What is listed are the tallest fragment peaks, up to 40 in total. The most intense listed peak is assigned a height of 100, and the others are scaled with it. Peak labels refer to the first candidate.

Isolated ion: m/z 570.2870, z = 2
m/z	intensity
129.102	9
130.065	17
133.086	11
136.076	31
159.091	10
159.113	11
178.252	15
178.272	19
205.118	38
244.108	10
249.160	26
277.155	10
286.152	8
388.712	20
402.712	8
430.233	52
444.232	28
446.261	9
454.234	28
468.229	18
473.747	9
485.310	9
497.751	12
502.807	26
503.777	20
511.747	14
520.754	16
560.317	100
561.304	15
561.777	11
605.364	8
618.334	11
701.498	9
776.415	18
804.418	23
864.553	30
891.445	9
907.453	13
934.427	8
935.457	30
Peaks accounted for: [(159.091, "imm. W"), (205.118, "y2"), (286.152, "b2"), (402.712, "b6^2+"), (468.229, "b7^2+"), (511.747, "b8^2+"), (561.304, "b4"), (561.777, "precursor-NH3^2+"), (618.334, "b5"), (776.415, "a6"), (804.418, "b6"), (935.457, "b7")]
Possible peptides:
- ERFKGWMSV, probability 99%
Modifications: none
Chemical formula: C52H78N14O13S
Error: +0.1 ppm
Bond coverage: 6 of 8
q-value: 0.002
Protein match: StAR-related lipid transfer protein 8 (STARD8, Q92502)
Residues: 833-841
Taxon: Homo sapiens

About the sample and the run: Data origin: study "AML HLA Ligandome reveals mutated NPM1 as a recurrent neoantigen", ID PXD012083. The sample derives from Homo sapiens. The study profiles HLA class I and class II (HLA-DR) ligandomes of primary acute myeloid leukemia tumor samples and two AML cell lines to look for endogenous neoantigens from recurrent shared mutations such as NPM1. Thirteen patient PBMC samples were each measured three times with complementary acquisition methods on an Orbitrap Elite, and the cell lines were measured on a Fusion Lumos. Sample conditions: clinical group: acute myeloid leukemia; extract: HLA-bound peptides (immunoprecipitation). Keep in mind that nobody digested this sample with a protease before measuring it. Precursor fragmentation: HCD.